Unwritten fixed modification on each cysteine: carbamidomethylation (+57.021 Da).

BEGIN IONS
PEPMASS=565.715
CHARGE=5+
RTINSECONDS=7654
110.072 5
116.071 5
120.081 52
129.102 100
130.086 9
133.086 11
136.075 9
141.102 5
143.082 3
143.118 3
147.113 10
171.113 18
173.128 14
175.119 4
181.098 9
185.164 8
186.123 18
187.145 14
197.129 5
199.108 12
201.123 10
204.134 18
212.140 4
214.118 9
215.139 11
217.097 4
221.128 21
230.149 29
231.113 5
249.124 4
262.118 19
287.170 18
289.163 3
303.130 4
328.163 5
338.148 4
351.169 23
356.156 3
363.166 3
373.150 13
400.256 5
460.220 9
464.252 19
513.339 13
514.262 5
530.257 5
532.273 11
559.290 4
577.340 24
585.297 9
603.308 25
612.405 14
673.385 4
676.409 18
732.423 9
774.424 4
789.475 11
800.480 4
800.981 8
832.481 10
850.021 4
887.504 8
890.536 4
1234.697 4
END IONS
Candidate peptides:
1. TKSTGGAPTFNVTVTKTDKTLVLLM[+15.9949]GK: 99%
Formula: C124H214N32O40S | Calculated monoisotopic mass: 2823.5416 Da | Cleavages seen: 14 of 26 | From protein: Profilin-1 (PFN1, P07737) | Position in protein: 90-116 | Species: Homo sapiens | Order not shown by the fragments: T1-K2, S3-G6, P8-V12, T13-V14, T15-K16, T17-K19
Assignments:
imm F: 120.08
y1-18: 129.10
y1-17: 130.09
y1: 147.11
y2-18: 186.12
y2: 204.13
b2-18: 212.14
b2: 230.15
y3-64: 287.17
int STGG: 303.13
y3: 351.17
int TFN: 363.17
y4-64: 400.26
int PTFN: 460.22
y4: 464.25
y5-64: 513.34
b6-18: 514.26
b6: 532.27
int PTFNV: 559.29
y5: 577.34
b7-18: 585.30
b7: 603.31
y6-64: 612.41
y12-17^2: 673.39
y6: 676.41
y13^2: 732.42
y7: 789.48
y15^2: 832.48
y8: 890.54
y11: 1234.70

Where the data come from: The sample was prepared from Homo sapiens. Digest: trypsin. MS2 fragmentation method: HCD.